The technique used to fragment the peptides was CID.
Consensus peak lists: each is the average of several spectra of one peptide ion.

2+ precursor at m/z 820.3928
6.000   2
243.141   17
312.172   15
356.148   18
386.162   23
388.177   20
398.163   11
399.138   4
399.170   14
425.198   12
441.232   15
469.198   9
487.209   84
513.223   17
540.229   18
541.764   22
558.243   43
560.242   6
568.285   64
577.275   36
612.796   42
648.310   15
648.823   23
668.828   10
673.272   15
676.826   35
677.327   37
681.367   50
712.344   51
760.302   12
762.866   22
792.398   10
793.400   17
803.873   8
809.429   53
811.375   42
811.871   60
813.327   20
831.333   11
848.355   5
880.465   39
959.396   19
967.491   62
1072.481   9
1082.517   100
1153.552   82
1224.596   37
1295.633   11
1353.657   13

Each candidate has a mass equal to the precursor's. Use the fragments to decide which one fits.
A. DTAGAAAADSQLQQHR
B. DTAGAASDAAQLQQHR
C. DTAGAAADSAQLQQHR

Answer C: DTAGAAADSAQLQQHR. b and y ions matched: 20 for A, 19 for B and 24 for C.

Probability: 99%
Identified fragments: 1082.517 -> y9, 487.209 -> b6, 1153.552 -> y10, 568.285 -> y4, 967.491 -> y8, 811.871 -> p-17^2, 809.429 -> y6, 712.344 -> y14^2, 681.367 -> y5, 558.243 -> b7, 612.796 -> y11^2, 811.375 -> p-18^2, 880.465 -> y7, 1224.596 -> y11, 677.327 -> y13^2 M+1, 577.275 -> y10^2, 676.826 -> y13^2, 762.866 -> y15^2, 541.764 -> y9^2, 813.327 -> b10-18, 959.396 -> b11, 540.229 -> b7-18, 441.232 -> int AQLQ, 673.272 -> b8, 648.310 -> y12^2, 312.172 -> y2, 760.302 -> b9, 831.333 -> b10, 398.163 -> b5-18, 1295.633 -> y12, 792.398 -> y6-17, 469.198 -> b6-18, 1072.481 -> b12